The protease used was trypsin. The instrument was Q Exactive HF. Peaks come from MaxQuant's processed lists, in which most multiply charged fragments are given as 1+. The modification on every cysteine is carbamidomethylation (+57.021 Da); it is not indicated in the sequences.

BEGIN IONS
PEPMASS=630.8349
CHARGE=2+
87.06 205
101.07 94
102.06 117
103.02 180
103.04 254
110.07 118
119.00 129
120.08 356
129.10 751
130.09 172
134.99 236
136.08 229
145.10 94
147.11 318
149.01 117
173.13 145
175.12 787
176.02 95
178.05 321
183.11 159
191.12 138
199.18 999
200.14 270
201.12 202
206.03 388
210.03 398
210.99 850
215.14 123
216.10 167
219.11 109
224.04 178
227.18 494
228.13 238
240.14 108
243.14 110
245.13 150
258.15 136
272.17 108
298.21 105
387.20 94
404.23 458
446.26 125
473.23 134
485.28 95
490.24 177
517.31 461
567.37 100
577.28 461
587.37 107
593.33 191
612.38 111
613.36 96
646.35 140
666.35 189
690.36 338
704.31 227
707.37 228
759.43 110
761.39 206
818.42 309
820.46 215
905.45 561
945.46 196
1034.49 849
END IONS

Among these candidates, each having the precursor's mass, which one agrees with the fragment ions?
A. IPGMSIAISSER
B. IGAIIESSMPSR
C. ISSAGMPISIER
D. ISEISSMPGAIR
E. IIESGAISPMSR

It's E: IIESGAISPMSR. Matching b and y ions: 1 for A, 3 for B, 2 for C, 3 for D and 9 for E.

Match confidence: 0.99
Fragment annotation: 102.06 imm. E | 175.12 y1 | 199.18 a2 | 216.10 int. SGA | 227.18 b2 | 245.13 y2-NH3 | 490.24 y4 | 577.28 y5 | 690.36 y6 | 761.39 y7 | 818.42 y8 | 905.45 y9 | 1034.49 y10